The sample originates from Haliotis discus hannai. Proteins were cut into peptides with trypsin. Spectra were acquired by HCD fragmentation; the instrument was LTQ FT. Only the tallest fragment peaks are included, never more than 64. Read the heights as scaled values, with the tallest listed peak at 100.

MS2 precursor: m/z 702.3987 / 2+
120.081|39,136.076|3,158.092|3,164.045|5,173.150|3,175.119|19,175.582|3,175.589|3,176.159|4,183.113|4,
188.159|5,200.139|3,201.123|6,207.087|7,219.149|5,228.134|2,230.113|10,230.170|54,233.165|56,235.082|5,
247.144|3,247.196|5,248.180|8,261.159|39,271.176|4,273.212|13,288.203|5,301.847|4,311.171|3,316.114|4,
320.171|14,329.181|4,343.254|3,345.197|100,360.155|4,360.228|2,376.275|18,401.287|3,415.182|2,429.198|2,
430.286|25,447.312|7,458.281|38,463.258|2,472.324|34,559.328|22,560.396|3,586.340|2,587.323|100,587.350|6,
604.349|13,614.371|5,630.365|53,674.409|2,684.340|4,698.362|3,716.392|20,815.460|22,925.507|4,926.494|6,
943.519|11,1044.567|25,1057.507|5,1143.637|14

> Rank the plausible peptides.
LFVTQVEDALIR
Conf.: 0.99

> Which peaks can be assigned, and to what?
120.081 is imm F, 158.092 is y1-NH3, 175.119 is y1, 233.165 is a2, 261.159 is b2, 271.176 is y2-NH3, 288.203 is y2, 311.171 is internal-VTQ-H2O, 316.114 is internal-EDA, 329.181 is internal-VTQ, 360.228 is b3, 401.287 is y3, 415.182 is internal-VEDA, 429.198 is internal-EDAL, 463.258 is y8-H2O++, 472.324 is y4, 587.350 is y5, 716.392 is y6, 815.460 is y7, 925.507 is y8-H2O, 926.494 is y8-NH3, 943.519 is y8, 1044.567 is y9, 1143.637 is y10

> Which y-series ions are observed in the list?
y1, y2, y3, y4, y5, y6, y7, y8, y9 and y10.